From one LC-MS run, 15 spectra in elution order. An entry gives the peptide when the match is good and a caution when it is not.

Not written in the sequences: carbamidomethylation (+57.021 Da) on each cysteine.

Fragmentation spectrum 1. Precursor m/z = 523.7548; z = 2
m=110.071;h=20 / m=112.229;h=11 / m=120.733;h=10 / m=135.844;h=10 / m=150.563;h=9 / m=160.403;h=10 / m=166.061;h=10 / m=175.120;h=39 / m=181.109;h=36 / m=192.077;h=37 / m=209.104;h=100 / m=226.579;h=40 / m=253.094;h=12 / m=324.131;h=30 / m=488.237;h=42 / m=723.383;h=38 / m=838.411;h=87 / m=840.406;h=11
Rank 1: AHDSAFKDR (85%); alternatively other (15%)
Matched intensity: 73%; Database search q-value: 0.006; Order not fixed by the main ion series: S4-D8
Explained peaks: 110.071 = Imm-H; 175.120 = y(1); 181.109 = a(2); 209.104 = b(2); 253.094 = int. HD; 324.131 = b(3); 488.237 = y(8)++; 723.383 = y(6); 838.411 = y(7)

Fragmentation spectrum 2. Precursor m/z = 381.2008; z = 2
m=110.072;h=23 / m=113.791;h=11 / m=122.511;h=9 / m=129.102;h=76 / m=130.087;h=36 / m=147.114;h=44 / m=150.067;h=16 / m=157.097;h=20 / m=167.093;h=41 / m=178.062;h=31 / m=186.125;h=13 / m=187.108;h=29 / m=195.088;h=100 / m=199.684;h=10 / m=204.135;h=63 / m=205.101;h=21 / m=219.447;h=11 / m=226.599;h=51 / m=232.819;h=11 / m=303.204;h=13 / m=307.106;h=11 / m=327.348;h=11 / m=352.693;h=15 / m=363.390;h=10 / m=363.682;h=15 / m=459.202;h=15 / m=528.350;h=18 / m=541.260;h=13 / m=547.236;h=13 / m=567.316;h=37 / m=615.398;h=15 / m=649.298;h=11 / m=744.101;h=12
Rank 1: GHYTVGK (90%)
Matched intensity: 64%; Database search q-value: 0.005; Order not fixed by the main ion series: Y3-T4
Explained peaks: 110.072 = Imm-H; 129.102 = y(1)-H2O; 130.087 = y(1)-NH3; 147.114 = y(1); 157.097 = int. VG; 167.093 = a(2); 186.125 = y(2)-H2O; 187.108 = y(2)-NH3; 195.088 = b(2); 204.135 = y(2); 303.204 = y(3); 352.693 = y(6)++; 459.202 = b(4); 567.316 = y(5)

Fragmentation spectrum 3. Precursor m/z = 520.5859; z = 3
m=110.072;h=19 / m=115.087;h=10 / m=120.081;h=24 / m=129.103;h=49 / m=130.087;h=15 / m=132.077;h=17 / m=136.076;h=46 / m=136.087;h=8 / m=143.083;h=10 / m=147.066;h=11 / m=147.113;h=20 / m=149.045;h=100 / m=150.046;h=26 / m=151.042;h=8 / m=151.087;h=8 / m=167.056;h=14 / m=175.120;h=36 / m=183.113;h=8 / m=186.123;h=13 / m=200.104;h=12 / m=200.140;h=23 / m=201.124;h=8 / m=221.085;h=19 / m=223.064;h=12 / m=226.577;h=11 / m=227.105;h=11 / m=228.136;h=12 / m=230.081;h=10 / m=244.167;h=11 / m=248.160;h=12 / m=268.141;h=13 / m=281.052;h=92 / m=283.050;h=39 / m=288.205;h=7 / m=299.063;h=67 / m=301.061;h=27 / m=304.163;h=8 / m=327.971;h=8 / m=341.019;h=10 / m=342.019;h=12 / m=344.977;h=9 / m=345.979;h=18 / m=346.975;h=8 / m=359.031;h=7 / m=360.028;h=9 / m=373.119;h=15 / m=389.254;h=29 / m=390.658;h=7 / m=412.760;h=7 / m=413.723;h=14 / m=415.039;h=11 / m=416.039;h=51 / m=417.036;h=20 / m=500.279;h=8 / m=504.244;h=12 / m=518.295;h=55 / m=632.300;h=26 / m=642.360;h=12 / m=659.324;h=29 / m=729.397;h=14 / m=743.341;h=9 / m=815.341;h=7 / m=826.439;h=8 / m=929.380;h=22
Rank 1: NQGREDDNIETIR (95%)
Matched intensity: 16%; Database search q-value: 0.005; Order not fixed by the main ion series: N1-Q2, G3-D7
Explained peaks: 175.120 = y(1); 186.123 = y(3)-H2O++; 288.205 = y(2); 389.254 = y(3); 500.279 = y(4)-H2O; 518.295 = y(4); 659.324 = y(11)++; 815.341 = b(7); 929.380 = b(8)

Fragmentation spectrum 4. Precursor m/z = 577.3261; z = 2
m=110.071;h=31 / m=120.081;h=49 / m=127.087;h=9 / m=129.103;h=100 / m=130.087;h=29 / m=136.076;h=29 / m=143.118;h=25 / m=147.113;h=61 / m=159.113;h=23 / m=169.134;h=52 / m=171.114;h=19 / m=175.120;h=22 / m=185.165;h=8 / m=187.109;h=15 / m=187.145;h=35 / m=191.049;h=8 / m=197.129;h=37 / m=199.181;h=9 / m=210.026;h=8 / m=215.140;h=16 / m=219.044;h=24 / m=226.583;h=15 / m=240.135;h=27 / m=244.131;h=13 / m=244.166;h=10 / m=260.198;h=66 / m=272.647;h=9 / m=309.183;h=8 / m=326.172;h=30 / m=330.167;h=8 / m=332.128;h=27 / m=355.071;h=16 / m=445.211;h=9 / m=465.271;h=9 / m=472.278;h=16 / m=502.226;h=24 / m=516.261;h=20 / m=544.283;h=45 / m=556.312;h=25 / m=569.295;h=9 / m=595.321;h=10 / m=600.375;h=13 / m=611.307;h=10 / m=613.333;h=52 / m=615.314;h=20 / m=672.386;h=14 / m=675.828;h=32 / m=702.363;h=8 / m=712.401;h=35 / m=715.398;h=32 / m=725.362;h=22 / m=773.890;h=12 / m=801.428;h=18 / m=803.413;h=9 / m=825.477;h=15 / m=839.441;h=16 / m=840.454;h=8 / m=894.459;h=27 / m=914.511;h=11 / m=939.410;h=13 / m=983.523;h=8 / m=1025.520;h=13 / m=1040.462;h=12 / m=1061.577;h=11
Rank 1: (-17.03)-QITIDKPDIK (90%)
Matched intensity: 30%; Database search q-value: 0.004; Order not fixed by the main ion series: Q1-I2, P7-D8
Explained peaks: 129.103 = y(1)-H2O; 130.087 = y(1)-NH3; 147.113 = y(1); 197.129 = a(2); 260.198 = y(2); 326.172 = b(3); 330.167 = int. TID; 465.271 = y(8)++; 472.278 = y(4); 600.375 = y(5); 715.398 = y(6); 894.459 = b(8)
Probable second peptide in the scan: VSPVECFLEKPNTGR (3+, m/z 578.30): 175.120 = y(1); 187.109 = b(2); 544.283 = y(5); 672.386 = y(6); 801.428 = y(7); 914.511 = y(8); 1061.577 = y(9)

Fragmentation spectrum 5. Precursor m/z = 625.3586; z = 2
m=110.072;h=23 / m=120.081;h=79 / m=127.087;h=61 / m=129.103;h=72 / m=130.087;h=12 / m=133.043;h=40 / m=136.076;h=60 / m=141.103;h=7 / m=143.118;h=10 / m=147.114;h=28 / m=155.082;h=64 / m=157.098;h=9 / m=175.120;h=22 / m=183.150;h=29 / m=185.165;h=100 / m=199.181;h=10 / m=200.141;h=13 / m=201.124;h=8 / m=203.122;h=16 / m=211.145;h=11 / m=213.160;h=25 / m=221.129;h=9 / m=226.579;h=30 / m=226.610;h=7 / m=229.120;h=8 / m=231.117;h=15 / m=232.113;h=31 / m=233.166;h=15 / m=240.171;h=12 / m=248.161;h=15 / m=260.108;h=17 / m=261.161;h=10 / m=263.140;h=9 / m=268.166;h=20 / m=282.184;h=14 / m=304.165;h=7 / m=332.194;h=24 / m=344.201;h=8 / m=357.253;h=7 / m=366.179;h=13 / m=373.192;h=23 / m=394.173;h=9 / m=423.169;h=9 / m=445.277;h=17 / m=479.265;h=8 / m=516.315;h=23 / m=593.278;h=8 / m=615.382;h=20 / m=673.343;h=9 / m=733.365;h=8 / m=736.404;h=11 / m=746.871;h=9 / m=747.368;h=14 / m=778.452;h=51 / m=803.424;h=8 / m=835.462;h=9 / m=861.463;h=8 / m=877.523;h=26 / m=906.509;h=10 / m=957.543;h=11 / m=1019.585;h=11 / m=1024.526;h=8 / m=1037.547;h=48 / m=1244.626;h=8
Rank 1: MVIAVTPTYVR (70%); alternatively other (30%)
Explained peaks: 136.076 = Imm-Y; 175.120 = y(1); 203.122 = a(2); 231.117 = b(2); 344.201 = b(3); 736.404 = y(6); 835.462 = y(7); 906.509 = y(8); 1019.585 = y(9)

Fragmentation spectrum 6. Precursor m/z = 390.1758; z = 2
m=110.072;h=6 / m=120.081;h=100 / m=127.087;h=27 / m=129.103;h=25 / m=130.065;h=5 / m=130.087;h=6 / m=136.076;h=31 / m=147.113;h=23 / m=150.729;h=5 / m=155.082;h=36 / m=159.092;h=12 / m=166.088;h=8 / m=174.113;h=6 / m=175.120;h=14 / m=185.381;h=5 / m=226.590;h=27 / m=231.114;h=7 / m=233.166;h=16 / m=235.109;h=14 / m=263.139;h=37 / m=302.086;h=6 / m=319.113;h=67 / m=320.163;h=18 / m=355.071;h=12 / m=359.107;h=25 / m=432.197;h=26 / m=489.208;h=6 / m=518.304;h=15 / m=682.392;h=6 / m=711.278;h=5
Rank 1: unidentified

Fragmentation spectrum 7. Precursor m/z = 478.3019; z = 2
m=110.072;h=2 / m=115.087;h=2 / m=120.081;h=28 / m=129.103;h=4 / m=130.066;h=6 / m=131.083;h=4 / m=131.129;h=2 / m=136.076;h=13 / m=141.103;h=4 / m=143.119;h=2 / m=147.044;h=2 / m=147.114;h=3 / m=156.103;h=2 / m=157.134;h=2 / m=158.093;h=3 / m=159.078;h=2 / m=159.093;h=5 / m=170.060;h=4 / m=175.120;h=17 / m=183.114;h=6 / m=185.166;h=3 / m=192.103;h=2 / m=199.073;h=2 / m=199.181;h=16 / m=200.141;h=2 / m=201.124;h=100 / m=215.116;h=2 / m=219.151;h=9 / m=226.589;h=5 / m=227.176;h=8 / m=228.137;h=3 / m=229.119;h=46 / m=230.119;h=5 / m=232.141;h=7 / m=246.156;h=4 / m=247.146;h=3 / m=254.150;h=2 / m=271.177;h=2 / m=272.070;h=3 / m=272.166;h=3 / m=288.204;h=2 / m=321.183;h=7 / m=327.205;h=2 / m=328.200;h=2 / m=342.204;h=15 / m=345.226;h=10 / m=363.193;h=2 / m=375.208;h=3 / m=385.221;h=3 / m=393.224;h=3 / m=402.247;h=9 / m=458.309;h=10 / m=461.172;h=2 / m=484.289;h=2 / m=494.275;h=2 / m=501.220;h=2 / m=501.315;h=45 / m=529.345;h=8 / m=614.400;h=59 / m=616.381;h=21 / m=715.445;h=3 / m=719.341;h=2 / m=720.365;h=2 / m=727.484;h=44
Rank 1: DLLLVNLR (95%)
Matched intensity: 63%; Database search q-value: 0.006; Order not fixed by the main ion series: D1-L2
Explained peaks: 158.093 = y(1)-NH3; 175.120 = y(1); 199.181 = int. LL-CO; 200.141 = int. NL-CO; 201.124 = a(2); 227.176 = int. LL; 228.137 = int. NL; 229.119 = b(2); 271.177 = y(2)-NH3; 288.204 = y(2); 327.205 = int. LVN; 342.204 = b(3); 385.221 = y(3)-NH3; 402.247 = y(3); 484.289 = y(4)-NH3; 501.315 = y(4); 614.400 = y(5); 727.484 = y(6)

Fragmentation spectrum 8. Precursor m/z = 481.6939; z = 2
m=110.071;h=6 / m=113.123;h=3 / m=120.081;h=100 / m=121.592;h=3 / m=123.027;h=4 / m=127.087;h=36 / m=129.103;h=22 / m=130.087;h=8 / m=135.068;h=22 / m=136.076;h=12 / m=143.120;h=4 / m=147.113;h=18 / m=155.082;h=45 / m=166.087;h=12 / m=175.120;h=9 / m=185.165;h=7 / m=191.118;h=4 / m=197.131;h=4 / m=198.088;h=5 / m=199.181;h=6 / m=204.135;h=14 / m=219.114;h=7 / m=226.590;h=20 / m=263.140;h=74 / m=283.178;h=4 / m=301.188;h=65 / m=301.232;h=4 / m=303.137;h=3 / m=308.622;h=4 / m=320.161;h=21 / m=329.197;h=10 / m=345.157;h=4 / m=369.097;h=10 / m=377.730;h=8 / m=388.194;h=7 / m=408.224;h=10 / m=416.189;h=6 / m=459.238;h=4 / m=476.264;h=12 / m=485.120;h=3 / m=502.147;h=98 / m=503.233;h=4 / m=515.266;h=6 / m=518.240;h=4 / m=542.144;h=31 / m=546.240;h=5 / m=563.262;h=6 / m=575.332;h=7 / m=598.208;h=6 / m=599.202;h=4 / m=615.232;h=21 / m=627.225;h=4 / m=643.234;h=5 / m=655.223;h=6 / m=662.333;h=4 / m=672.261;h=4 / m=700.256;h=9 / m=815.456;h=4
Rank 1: unidentified

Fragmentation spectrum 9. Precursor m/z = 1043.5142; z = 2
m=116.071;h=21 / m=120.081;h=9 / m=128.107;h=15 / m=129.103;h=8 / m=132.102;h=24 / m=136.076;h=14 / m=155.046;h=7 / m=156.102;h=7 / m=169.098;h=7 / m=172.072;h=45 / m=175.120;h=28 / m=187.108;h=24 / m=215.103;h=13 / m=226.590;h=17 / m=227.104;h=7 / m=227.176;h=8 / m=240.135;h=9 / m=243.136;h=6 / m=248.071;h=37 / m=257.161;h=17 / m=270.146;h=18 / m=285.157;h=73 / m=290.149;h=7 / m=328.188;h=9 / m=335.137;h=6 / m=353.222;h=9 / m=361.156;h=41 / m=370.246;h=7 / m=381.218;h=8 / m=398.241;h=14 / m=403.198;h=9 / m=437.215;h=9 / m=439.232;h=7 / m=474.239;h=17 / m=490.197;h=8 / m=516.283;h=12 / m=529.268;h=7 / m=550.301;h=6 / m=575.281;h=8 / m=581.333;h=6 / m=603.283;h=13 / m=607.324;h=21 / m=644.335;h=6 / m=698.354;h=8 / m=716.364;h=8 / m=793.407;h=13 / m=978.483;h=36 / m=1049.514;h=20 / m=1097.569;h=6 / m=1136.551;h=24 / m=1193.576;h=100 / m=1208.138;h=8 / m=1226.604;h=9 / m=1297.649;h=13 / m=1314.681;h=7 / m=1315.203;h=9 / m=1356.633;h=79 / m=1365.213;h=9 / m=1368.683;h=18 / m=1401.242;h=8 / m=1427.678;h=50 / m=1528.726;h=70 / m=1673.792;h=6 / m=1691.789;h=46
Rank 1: SCILEPLIEQMQKEEAAP (85%); alternatively SCILELPIEQMQKEEAAP (5%)
These differ by one swap of neighbours.
Matched intensity: 16%; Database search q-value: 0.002; Order not fixed by the main ion series: S1-C2, P6-A16
Explained peaks under the best match: 116.071 = y(1); 169.098 = y(2)-H2O; 187.108 = y(2); 240.135 = y(3)-H2O; 248.071 = b(2); 361.156 = b(3); 474.239 = b(4); 603.283 = b(5); 1368.683 = y(12)-H2O

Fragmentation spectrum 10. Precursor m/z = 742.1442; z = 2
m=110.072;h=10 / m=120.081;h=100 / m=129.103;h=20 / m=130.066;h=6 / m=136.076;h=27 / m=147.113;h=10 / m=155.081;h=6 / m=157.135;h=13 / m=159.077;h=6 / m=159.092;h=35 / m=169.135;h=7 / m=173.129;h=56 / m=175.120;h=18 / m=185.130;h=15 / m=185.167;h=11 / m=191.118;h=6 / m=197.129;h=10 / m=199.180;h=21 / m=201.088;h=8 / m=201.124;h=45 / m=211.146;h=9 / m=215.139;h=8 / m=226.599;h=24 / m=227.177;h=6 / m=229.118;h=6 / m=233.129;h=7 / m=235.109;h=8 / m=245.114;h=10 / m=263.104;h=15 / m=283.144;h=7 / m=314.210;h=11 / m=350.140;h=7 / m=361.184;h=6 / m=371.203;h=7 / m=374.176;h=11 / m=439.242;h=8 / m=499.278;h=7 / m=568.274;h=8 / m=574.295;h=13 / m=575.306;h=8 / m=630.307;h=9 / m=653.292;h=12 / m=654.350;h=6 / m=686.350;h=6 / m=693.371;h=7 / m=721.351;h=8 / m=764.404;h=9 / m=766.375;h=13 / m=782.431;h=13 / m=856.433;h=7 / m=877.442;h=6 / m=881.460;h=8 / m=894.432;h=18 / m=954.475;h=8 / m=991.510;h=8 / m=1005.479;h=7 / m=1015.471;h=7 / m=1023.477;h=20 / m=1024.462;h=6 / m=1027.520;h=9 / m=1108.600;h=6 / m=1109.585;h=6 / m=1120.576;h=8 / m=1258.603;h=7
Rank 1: unknown

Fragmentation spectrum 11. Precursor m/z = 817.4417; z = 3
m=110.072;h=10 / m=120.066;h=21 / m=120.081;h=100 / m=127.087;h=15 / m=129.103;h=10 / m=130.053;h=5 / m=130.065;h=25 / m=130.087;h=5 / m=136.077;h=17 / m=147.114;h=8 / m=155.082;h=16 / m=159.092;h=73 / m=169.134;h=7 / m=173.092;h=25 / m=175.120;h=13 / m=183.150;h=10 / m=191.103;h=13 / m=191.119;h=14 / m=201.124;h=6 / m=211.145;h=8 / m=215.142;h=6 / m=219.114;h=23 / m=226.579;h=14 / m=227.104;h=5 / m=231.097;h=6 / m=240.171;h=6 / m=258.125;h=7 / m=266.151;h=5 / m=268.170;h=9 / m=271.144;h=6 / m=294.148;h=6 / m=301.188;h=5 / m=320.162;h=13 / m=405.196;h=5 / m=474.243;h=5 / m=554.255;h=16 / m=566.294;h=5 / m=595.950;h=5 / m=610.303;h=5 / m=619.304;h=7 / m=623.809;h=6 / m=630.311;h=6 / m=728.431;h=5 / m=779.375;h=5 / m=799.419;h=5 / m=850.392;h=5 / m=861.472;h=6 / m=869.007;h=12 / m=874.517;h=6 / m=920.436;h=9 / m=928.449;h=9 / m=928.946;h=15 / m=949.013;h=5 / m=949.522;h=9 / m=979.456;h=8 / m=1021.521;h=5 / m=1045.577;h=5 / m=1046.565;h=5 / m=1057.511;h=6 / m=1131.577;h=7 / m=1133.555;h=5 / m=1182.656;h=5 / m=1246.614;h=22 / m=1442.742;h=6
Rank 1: (-17.03)-QTVGNACGTIGLLHAIGNITSEIK (70%); alternatively other (30%)
Explained peaks: 110.072 = Imm-H; 129.103 = y(1)-H2O; 130.087 = y(1)-NH3; 147.114 = y(1); 294.148 = b(3)-H2O; 554.255 = b(6); 861.472 = y(8); 869.007 = y(17)++; 949.013 = y(18)++; 949.522 = y(18)++ isotope; 1045.577 = y(10); 1182.656 = y(11)

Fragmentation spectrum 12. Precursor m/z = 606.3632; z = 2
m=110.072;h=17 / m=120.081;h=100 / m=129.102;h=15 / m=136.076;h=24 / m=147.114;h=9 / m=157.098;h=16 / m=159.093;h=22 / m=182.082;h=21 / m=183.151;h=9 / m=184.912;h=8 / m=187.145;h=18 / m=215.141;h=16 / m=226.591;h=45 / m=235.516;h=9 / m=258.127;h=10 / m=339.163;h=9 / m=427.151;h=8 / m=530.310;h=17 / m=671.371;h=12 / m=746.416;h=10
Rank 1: no confident match

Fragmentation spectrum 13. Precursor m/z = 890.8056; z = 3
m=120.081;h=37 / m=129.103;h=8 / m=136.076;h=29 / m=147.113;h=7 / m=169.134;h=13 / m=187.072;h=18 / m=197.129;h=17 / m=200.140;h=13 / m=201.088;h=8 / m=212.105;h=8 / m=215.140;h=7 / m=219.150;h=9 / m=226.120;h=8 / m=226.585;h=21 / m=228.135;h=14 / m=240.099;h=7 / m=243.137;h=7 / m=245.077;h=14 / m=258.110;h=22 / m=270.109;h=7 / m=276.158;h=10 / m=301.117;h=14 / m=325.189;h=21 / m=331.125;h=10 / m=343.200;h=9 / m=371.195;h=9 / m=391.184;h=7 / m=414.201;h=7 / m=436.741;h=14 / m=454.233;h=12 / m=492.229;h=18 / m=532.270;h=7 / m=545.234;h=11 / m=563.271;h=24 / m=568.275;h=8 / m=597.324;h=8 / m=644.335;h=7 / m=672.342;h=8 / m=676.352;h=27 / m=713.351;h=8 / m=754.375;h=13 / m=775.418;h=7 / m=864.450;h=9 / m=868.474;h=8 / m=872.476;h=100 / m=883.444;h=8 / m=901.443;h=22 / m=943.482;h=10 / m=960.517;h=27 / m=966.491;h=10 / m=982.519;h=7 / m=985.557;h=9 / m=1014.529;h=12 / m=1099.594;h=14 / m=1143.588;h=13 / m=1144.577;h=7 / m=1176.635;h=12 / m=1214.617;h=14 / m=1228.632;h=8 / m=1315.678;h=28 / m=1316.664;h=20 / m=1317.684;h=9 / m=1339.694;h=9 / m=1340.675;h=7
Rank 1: unidentified

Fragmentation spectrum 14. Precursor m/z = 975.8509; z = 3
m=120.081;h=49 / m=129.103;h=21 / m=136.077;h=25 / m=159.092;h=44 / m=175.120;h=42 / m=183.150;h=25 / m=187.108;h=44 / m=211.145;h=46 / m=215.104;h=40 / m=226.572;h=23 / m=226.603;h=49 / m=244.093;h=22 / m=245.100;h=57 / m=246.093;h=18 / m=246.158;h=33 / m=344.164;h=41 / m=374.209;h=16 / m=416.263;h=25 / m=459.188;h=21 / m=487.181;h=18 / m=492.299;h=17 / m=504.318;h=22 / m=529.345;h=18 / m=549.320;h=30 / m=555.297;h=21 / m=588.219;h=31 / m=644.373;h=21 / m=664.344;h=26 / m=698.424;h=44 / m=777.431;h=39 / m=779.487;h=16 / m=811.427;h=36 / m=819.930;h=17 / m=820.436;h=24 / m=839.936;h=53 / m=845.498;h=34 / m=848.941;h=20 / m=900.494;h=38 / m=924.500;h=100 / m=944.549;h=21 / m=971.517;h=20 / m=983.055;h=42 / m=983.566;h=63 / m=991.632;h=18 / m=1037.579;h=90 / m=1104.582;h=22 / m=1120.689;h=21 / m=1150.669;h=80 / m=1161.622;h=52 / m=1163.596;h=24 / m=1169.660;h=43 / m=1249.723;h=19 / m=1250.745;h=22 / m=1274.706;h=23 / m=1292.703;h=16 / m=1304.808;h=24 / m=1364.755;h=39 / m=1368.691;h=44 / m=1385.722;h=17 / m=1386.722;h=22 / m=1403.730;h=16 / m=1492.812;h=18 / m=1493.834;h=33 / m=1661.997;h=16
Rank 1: (+42.01)-AMVDEPLYPIAVLIDELKNDDIQLR (90%)
Matched intensity: 16%; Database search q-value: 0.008; Order not fixed by the main ion series: A1-M2, P6-Y8, P9-D20, Q23-L24
Explained peaks: 136.077 = Imm-Y; 175.120 = y(1); 245.100 = b(2); 344.164 = b(3); 416.263 = y(3); 459.188 = b(4); 529.345 = y(4); 644.373 = y(5); 983.055 = y(17)++; 1169.660 = y(20)++
Probable second peptide in the scan: DVNEQDVLLFIDNIFR (2+, m/z 975.50): 215.104 = b(2); 664.344 = y(5); 777.431 = y(6); 924.500 = y(7); 1037.579 = y(8); 1150.669 = y(9); 1249.723 = y(10); 1364.755 = y(11); 1492.812 = y(12)

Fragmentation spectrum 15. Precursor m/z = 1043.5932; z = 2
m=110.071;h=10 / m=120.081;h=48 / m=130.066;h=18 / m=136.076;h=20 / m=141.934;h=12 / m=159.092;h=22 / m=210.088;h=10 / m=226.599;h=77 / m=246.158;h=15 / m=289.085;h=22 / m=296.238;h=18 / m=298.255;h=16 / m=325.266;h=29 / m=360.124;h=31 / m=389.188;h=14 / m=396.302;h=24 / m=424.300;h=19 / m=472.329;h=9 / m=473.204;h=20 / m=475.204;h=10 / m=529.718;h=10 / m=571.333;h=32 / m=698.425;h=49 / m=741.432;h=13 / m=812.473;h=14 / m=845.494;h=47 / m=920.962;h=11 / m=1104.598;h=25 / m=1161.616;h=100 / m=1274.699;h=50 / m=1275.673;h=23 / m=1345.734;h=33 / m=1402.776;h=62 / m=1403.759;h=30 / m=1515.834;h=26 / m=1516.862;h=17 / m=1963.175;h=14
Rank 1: IVRCLVSFEGINLNPINK (65%); alternatively other (35%)
Explained peaks: 120.081 = Imm-F; 698.425 = y(6); 812.473 = y(7); 1104.598 = b(9); 1161.616 = b(10); 1274.699 = b(11); 1345.734 = y(12)

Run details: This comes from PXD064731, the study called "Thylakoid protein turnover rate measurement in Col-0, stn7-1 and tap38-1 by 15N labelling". In terms of species, the sample is from Arabidopsis thaliana. Conditions of this sample: strain: Col-0; genotype: wild type; treatment: 15N metabolic labelling. Digestion was done with trypsin. Run on Orbitrap Exploris 240, fragmented with HCD.